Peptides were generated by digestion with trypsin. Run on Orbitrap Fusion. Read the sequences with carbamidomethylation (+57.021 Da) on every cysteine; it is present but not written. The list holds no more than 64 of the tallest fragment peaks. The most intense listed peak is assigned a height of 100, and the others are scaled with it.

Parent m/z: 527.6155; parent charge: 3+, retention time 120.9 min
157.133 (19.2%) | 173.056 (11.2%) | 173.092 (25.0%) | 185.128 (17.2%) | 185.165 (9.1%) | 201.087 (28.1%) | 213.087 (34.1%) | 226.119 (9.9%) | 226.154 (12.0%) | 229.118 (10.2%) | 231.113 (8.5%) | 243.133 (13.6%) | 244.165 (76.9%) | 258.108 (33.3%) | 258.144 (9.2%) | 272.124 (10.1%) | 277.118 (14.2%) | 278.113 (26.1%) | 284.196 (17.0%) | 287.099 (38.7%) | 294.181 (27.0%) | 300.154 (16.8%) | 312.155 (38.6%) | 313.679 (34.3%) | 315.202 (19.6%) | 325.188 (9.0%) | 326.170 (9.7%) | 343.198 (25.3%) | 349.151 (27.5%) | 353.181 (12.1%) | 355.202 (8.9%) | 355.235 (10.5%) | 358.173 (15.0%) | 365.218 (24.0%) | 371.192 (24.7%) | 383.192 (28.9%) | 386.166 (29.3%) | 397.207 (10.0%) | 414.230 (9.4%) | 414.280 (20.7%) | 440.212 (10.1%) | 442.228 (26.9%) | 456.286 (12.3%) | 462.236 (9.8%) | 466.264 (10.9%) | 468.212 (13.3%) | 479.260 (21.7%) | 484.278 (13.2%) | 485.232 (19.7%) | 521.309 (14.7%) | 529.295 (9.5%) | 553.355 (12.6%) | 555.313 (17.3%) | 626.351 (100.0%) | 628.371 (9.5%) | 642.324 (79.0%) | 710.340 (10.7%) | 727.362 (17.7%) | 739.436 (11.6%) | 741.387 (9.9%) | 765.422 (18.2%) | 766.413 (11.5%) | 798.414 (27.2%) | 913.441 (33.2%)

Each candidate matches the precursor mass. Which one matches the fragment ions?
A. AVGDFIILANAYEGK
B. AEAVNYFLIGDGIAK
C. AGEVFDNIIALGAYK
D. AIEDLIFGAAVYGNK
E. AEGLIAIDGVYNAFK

E fits best.

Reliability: almost certain
Peak identities: 173.092 a2; 201.087 b2; 258.108 b3; 272.124 int. DGV; 284.196 int. GLI; 294.181 y2; 300.154 int. EGL; 343.198 a4; 349.151 int. YNA; 353.181 b4-H2O; 355.235 int. GLIA; 365.218 y3; 371.192 b4; 462.236 y4-NH3; 466.264 b5-H2O; 479.260 y4; 484.278 b5; 555.313 b6; 642.324 y5; 741.387 y6; 798.414 y7; 913.441 y8
Likely also present: DGNVVIELLPDVAPK [z=3] - 173.056 b2; 244.165 y2; 287.099 b3; 315.202 y3; 386.166 b4; 485.232 b5; 529.295 y5; 626.351 y6; 727.362 b7; 739.436 y7